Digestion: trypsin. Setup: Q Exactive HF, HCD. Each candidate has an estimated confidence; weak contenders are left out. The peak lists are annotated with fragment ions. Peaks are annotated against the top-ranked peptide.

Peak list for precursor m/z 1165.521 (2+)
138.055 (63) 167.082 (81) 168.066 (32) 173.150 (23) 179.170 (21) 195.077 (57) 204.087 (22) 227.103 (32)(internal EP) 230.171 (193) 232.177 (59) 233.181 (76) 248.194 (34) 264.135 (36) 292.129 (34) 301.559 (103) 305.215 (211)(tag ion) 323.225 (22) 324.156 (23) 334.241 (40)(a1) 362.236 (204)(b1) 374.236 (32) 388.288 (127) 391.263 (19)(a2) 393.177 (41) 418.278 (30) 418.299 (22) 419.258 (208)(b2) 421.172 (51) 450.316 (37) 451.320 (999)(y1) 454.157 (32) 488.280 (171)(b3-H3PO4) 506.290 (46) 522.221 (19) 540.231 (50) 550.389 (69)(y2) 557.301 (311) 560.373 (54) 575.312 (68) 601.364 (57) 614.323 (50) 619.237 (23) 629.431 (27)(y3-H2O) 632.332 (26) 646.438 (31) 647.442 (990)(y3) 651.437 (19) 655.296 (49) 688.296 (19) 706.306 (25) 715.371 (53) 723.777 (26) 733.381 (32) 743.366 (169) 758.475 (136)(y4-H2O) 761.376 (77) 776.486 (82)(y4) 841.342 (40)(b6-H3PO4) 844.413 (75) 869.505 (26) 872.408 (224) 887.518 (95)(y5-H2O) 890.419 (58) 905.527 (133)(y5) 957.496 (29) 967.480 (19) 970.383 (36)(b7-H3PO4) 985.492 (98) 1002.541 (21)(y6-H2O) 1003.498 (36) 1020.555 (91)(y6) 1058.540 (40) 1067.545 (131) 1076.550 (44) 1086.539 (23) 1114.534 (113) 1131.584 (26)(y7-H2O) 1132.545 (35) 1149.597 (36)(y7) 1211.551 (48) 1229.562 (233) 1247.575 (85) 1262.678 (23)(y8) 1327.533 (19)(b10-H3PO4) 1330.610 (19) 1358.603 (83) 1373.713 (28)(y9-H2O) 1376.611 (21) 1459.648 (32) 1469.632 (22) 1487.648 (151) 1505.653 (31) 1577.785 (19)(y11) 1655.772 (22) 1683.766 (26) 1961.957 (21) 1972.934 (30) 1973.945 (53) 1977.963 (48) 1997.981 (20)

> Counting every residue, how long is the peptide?
15 residues in total.

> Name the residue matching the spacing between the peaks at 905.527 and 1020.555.
The gap amounts to 115.028; the matching residue is aspartate (D) at residue mass 115.027.

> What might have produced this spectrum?
1. [TMTpro]-GGS[Phospho]S[Phospho]GEELEDEEPVK[TMTpro] [99%]

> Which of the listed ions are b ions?
b1 and b2.

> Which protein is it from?
Hepatoma-derived growth factor-related protein 2 (Hdgfl2, Q3UMU9), residues 364 to 378.